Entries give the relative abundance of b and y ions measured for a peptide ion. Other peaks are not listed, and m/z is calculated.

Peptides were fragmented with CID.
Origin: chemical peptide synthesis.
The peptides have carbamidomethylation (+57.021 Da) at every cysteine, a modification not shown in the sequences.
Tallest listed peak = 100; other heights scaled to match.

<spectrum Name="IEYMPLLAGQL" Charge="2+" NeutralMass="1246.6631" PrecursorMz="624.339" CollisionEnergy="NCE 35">
<peakList>
  <pt mz="243.134" intensity="8.0" ion="b2"/>
  <pt mz="260.160" intensity="4.0" ion="y2"/>
  <pt mz="317.182" intensity="15.0" ion="y3"/>
  <pt mz="388.219" intensity="66.0" ion="y4"/>
  <pt mz="406.197" intensity="25.0" ion="b3"/>
  <pt mz="501.303" intensity="22.0" ion="y5"/>
  <pt mz="537.238" intensity="53.0" ion="b4"/>
  <pt mz="614.387" intensity="3.0" ion="y6"/>
  <pt mz="711.440" intensity="97.0" ion="y7"/>
  <pt mz="747.375" intensity="20.0" ion="b6"/>
  <pt mz="842.480" intensity="6.0" ion="y8"/>
  <pt mz="860.459" intensity="100.0" ion="b7"/>
  <pt mz="931.496" intensity="28.0" ion="b8"/>
  <pt mz="988.517" intensity="2.0" ion="b9"/>
  <pt mz="1005.544" intensity="3.0" ion="y9"/>
  <pt mz="1116.576" intensity="5.0" ion="b10"/>
</peakList>
</spectrum>

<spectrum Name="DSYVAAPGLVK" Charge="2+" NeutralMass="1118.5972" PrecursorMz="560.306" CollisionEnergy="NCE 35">
<peakList>
  <pt mz="203.066" intensity="1.0" ion="b2"/>
  <pt mz="246.181" intensity="2.0" ion="y2"/>
  <pt mz="366.130" intensity="21.0" ion="b3"/>
  <pt mz="377.745" intensity="1.0" ion="y8++"/>
  <pt mz="416.287" intensity="1.0" ion="y4"/>
  <pt mz="459.276" intensity="23.0" ion="y9++"/>
  <pt mz="465.198" intensity="50.0" ion="b4"/>
  <pt mz="502.792" intensity="2.0" ion="y10++"/>
  <pt mz="513.340" intensity="24.0" ion="y5"/>
  <pt mz="536.235" intensity="29.0" ion="b5"/>
  <pt mz="584.377" intensity="42.0" ion="y6"/>
  <pt mz="607.272" intensity="15.0" ion="b6"/>
  <pt mz="655.414" intensity="100.0" ion="y7"/>
  <pt mz="704.325" intensity="1.0" ion="b7"/>
  <pt mz="754.482" intensity="32.0" ion="y8"/>
  <pt mz="874.430" intensity="5.0" ion="b9"/>
  <pt mz="917.545" intensity="4.0" ion="y9"/>
  <pt mz="973.499" intensity="4.0" ion="b10"/>
</peakList>
</spectrum>

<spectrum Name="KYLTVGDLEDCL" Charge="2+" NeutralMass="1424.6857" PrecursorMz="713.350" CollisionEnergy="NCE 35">
<peakList>
  <pt mz="292.166" intensity="23.0" ion="b2"/>
  <pt mz="389.211" intensity="3.0" ion="b7++"/>
  <pt mz="405.250" intensity="31.0" ion="b3"/>
  <pt mz="407.159" intensity="18.0" ion="y3"/>
  <pt mz="506.297" intensity="27.0" ion="b4"/>
  <pt mz="510.274" intensity="4.0" ion="b9++"/>
  <pt mz="536.202" intensity="11.0" ion="y4"/>
  <pt mz="605.366" intensity="100.0" ion="b5"/>
  <pt mz="647.803" intensity="47.0" ion="b11++"/>
  <pt mz="649.286" intensity="32.0" ion="y5"/>
  <pt mz="662.387" intensity="11.0" ion="b6"/>
  <pt mz="764.313" intensity="6.0" ion="y6"/>
  <pt mz="777.414" intensity="34.0" ion="b7"/>
  <pt mz="821.335" intensity="80.0" ion="y7"/>
  <pt mz="890.498" intensity="37.0" ion="b8"/>
  <pt mz="920.403" intensity="34.0" ion="y8"/>
  <pt mz="1019.541" intensity="47.0" ion="b9"/>
  <pt mz="1021.451" intensity="54.0" ion="y9"/>
  <pt mz="1134.568" intensity="43.0" ion="b10"/>
  <pt mz="1294.598" intensity="4.0" ion="b11"/>
</peakList>
</spectrum>

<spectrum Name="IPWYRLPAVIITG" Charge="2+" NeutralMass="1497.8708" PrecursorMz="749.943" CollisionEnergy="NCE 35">
<peakList>
  <pt mz="290.171" intensity="3.0" ion="y3"/>
  <pt mz="403.255" intensity="4.0" ion="y4"/>
  <pt mz="499.285" intensity="2.0" ion="b8++"/>
  <pt mz="548.819" intensity="60.0" ion="b9++"/>
  <pt mz="551.835" intensity="1.0" ion="y10++"/>
  <pt mz="560.287" intensity="1.0" ion="b4"/>
  <pt mz="573.361" intensity="2.0" ion="y6"/>
  <pt mz="605.361" intensity="88.0" ion="b10++"/>
  <pt mz="644.874" intensity="5.0" ion="y11++"/>
  <pt mz="661.903" intensity="100.0" ion="b11++"/>
  <pt mz="670.413" intensity="9.0" ion="y7"/>
  <pt mz="693.401" intensity="18.0" ion="y12++"/>
  <pt mz="712.427" intensity="61.0" ion="b12++"/>
  <pt mz="716.388" intensity="9.0" ion="b5"/>
  <pt mz="783.497" intensity="6.0" ion="y8"/>
  <pt mz="829.472" intensity="9.0" ion="b6"/>
  <pt mz="926.525" intensity="2.0" ion="b7"/>
  <pt mz="939.599" intensity="4.0" ion="y9"/>
  <pt mz="997.562" intensity="5.0" ion="b8"/>
  <pt mz="1096.630" intensity="42.0" ion="b9"/>
  <pt mz="1102.662" intensity="2.0" ion="y10"/>
  <pt mz="1209.714" intensity="32.0" ion="b10"/>
  <pt mz="1288.741" intensity="3.0" ion="y11"/>
  <pt mz="1322.798" intensity="6.0" ion="b11"/>
</peakList>
</spectrum>